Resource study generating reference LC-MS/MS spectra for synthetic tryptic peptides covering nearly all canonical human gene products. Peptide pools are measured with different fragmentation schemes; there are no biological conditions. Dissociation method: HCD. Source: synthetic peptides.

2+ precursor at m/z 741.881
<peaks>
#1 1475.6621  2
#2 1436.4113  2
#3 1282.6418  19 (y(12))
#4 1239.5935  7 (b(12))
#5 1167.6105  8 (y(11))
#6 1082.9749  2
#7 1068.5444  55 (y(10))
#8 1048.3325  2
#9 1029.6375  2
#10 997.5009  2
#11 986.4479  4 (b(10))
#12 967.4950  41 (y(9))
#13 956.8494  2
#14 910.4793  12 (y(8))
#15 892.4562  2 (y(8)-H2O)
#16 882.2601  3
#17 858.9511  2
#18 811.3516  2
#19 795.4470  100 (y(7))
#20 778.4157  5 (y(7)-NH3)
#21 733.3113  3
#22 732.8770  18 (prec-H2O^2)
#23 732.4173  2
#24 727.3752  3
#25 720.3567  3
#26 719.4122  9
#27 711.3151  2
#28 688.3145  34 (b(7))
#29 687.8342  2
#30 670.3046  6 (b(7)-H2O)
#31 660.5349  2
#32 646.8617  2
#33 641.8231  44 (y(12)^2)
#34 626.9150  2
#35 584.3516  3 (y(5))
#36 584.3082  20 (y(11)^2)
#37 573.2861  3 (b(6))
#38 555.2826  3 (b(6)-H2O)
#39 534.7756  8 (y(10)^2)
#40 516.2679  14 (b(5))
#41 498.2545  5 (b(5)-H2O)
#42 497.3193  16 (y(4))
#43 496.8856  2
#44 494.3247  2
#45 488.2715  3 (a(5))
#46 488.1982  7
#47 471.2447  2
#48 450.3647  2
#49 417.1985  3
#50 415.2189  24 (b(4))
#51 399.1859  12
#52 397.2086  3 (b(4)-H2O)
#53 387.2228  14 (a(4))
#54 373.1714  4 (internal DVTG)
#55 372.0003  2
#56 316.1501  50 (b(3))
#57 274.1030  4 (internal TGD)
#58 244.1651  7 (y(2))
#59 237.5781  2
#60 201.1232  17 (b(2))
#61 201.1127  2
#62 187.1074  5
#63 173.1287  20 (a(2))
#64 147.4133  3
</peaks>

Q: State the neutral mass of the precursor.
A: It is 1481.747 Da, since (m/z − 1.00728) × 2 gives that value.

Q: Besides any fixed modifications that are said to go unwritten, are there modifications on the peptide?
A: None.

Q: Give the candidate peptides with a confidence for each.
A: SIDVTGDPNSPRPK, probability 0.99

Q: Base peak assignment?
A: At m/z 795.4470 the ion is y(7), which denotes the last 7 residues (PNSPRPK), charge 1+.

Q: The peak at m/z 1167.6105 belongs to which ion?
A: The ion at m/z 1167.6105 is y(11), corresponding to the last 11 residues (VTGDPNSPRPK), charge 1+.

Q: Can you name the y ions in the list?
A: y2, y4, y5, y7, y8, y9, y10, y11 and y12.